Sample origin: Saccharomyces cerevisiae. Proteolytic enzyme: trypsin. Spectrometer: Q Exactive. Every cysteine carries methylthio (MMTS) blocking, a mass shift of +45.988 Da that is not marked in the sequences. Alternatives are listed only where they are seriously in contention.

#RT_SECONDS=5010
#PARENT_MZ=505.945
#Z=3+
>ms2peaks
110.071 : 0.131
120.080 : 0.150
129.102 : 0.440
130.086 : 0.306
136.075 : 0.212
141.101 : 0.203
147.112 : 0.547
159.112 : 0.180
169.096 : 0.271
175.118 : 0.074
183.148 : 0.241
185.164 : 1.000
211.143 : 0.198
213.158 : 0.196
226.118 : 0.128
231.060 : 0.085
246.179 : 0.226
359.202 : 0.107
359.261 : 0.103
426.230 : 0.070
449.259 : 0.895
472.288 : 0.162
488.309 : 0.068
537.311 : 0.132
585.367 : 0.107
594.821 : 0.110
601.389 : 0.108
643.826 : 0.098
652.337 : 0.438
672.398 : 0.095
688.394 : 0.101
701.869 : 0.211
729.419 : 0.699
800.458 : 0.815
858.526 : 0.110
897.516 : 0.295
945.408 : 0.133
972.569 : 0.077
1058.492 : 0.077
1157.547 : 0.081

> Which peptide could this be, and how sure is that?
LVDDTNKELELVK
Probability correct: 0.99

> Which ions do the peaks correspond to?
129.102 is y1-H2O | 130.086 is y1-NH3 | 147.112 is y1 | 185.164 is a2 | 213.158 is b2 | 246.179 is y2 | 359.261 is y3 | 488.309 is y4 | 537.311 is y9++ | 594.821 is y10++ | 601.389 is y5 | 643.826 is y11-NH3++ | 652.337 is y11++ | 701.869 is y12++ | 858.526 is y7 | 972.569 is y8 | 1157.547 is b10

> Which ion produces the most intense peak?
m/z 185.164 is due to a2, that is, the first 2 residues (LV), charge 1+, minus CO.

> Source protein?
Aspartokinase (HOM3, P10869), residues 110 to 122.

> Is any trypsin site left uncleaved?
It contains 1, located after K7.

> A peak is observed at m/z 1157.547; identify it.
m/z 1157.547, ion b10, the first 10 residues (LVDDTNKELE), charge 1+.